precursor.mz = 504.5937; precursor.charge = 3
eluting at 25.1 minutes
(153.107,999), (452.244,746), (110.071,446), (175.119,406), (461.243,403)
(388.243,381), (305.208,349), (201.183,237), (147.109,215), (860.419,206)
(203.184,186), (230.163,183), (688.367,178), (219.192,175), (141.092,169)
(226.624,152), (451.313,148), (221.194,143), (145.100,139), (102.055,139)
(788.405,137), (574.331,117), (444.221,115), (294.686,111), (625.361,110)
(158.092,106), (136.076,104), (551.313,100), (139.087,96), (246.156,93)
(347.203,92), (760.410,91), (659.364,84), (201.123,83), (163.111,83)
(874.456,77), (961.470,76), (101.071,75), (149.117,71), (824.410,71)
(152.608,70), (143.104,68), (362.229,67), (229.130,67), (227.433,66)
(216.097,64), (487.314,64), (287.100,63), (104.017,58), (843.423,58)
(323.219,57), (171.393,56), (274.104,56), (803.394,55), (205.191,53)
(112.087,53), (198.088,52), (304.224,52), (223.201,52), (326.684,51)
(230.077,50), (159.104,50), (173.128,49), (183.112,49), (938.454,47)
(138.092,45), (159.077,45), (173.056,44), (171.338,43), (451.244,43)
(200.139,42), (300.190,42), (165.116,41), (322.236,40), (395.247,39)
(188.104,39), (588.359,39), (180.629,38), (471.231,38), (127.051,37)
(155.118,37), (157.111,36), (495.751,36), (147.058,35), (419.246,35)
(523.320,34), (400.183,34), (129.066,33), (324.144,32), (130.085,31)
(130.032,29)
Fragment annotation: {"y1": 175.119, "y2": 246.156, "y3": 347.203, "y4": 461.243, "y5": 574.331, "y6": 688.367, "y7": 803.394, "y8": 860.419, "y9": 961.470, "b1": 452.244, "b2": 551.313, "b5": 824.410, "b6": 938.454, "y1-NH3": 158.092, "y2-NH3": 229.130, "y4-NH3": 444.221, "b2-CH4SO": 487.314, "b5-CH4SO": 760.410, "b6-CH4SO": 874.456, "a2": 523.320, "internal TGD": 274.104, "internal GDN": 287.100, "internal GDNI": 400.183, "immonium R-NH3": 112.087}
Interpretation: (itraq8)-M(ox)VTGDNINTAR
Match confidence: 99%
Mods: an iTRAQ 8-plex tag on the N-terminus and oxidation on M1 | Monoisotopic mass: 1510.7716 Da | Intensity explained: 32% | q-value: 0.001 | Observed mass: 1510.759 Da

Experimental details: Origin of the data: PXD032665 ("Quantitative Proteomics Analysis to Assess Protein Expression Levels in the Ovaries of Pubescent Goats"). Sample from Capra hircus. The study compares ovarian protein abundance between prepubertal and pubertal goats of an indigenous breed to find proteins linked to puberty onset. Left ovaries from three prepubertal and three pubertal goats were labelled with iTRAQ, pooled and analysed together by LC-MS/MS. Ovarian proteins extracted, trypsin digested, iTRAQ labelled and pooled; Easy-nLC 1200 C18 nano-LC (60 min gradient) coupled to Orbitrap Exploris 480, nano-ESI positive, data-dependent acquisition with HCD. Conditions of this sample: strain: Anhui white goat; material: ovary; itraq mix: prepubertal and pubertal ovaries. Digestion enzyme: trypsin.